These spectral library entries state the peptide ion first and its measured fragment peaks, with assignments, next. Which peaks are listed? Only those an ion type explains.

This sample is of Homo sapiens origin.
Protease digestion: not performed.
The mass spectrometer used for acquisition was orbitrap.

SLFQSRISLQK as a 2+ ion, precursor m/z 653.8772
101.0713[0.032] "immonium Q";
120.0809[0.077] "immonium F";
129.1023[0.134] "y1-H2O";
130.0862[0.026] "y1-NH3";
147.1127[0.057] "y1";
173.1283[0.085] "a2";
201.1232[0.056] "b2";
257.1608[0.015] "y2-H2O";
258.1443[0.034] "y2-NH3";
275.1712[0.016] "y2";
644.8722[0.015] "prec-H2O^2";
719.3824[0.019] "b6";
831.5035[0.018] "y7";
919.4970[0.038] "b8";
959.5670[0.031] "y8";
1004.5863[0.024] "a9";
1032.5811[0.086] "b9";
1106.6311[0.195] "y9";
1160.6420[0.091] "b10";
1219.7174[0.025] "y10";
1306.7460[1.000] "prec"
Confidence in the match: very high, 99%

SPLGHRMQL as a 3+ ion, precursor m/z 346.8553
84.0449[0.071] "immonium Q-NH3";
86.0970[1.000] "immonium L/I";
104.0532[0.084] "immonium M";
132.1020[0.231] "y1";
157.0971[0.227] "a2";
183.1493[0.361] "internal PL-CO";
211.1439[0.102] "internal PL";
342.6837[0.094] "y5^2";
371.1946[0.185] "y6^2";
419.2234[0.137] "y7-NH3^2";
467.7509[0.068] "y8-NH3^2";
476.2616[0.218] "y8^2";
547.3008[0.091] "y4";
724.3597[0.330] "y6-NH3";
741.3823[0.611] "y6";
854.4692[0.583] "y7";
934.4918[0.569] "y8-NH3";
951.5138[0.314] "y8"
Confidence in the match: very high, 99%